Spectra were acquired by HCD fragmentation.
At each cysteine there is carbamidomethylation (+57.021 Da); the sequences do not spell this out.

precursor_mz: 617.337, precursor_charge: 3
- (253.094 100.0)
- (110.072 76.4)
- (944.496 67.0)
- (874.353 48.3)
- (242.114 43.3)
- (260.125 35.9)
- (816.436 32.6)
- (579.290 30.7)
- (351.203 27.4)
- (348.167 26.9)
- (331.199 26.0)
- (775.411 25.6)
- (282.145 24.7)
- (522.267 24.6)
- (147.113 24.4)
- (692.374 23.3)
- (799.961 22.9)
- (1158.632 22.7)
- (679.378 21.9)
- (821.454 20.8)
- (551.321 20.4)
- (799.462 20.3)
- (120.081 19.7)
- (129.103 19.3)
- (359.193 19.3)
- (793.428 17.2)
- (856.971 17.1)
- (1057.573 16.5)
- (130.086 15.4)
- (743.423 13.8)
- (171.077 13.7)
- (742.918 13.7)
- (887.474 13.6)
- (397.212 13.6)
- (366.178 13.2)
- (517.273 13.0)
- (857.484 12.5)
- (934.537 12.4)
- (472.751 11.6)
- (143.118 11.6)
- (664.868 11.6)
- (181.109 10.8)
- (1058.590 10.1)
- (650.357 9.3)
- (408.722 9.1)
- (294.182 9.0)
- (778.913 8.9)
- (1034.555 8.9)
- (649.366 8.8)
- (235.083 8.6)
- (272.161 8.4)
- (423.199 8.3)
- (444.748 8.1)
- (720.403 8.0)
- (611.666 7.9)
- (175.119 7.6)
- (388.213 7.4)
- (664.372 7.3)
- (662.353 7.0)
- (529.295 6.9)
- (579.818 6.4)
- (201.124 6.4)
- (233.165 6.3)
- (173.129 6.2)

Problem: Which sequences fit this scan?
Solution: HDLGVGITLGAHQSIGFK
Est. probability: 99%

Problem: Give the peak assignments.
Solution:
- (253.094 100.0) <b2+>
- (110.072 76.4) <Imm-H>
- (944.496 67.0) <y9+>
- (874.353 48.3) <unknown>
- (242.114 43.3) <unknown>
- (260.125 35.9) <unknown>
- (816.436 32.6) <y7+>
- (579.290 30.7) <b6+>
- (351.203 27.4) <y3+>
- (348.167 26.9) <b3-H2O+>
- (331.199 26.0) <unknown>
- (775.411 25.6) <b8-H2O+>
- (282.145 24.7) <unknown>
- (522.267 24.6) <b5+>
- (147.113 24.4) <y1+>
- (692.374 23.3) <b7+>
- (799.961 22.9) <y16++ iso1>
- (1158.632 22.7) <y11+>
- (679.378 21.9) <y6+>
- (821.454 20.8) <unknown>
- (551.321 20.4) <y5+>
- (799.462 20.3) <y16++>
- (120.081 19.7) <Imm-F>
- (129.103 19.3) <y1-H2O+>
- (359.193 19.3) <unknown>
- (793.428 17.2) <b8+>
- (856.971 17.1) <y17++>
- (1057.573 16.5) <y10+>
- (130.086 15.4) <y1-NH3+>
- (743.423 13.8) <y15++ iso1>
- (171.077 13.7) <unknown>
- (742.918 13.7) <y15++>
- (887.474 13.6) <y8+>
- (397.212 13.6) <b8++>
- (366.178 13.2) <b3+>
- (517.273 13.0) <unknown>
- (857.484 12.5) <unknown>
- (934.537 12.4) <unknown>
- (472.751 11.6) <y9++>
- (143.118 11.6) <unknown>
- (664.868 11.6) <y13++>
- (181.109 10.8) <unknown>
- (1058.590 10.1) <unknown>
- (650.357 9.3) <unknown>
- (408.722 9.1) <y7++>
- (294.182 9.0) <y2+>
- (778.913 8.9) <b16++>
- (1034.555 8.9) <b11+>
- (649.366 8.8) <unknown>
- (235.083 8.6) <b2-H2O+>
- (272.161 8.4) <int GIT>
- (423.199 8.3) <b4+>
- (444.748 8.1) <b9-H2O++>
- (720.403 8.0) <unknown>
- (611.666 7.9) <parent-NH3+++>
- (175.119 7.6) <unknown>
- (388.213 7.4) <b8-H2O++>
- (664.372 7.3) <unknown>
- (662.353 7.0) <y6-NH3+>
- (529.295 6.9) <y10++>
- (579.818 6.4) <y11++>
- (201.124 6.4) <int SI>
- (233.165 6.3) <unknown>
- (173.129 6.2) <int SI-CO>

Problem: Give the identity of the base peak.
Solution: The annotation at m/z 253.094 is b2+, which stands for the first 2 residues (HD), charge 1+.

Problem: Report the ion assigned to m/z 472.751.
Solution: The ion at m/z 472.751 is y9++, corresponding to the last 9 residues (GAHQSIGFK), charge 2+.

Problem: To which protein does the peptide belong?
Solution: Very long-chain specific acyl-CoA dehydrogenase, mitochondrial (ACADVL, P49748), residues 170 to 187.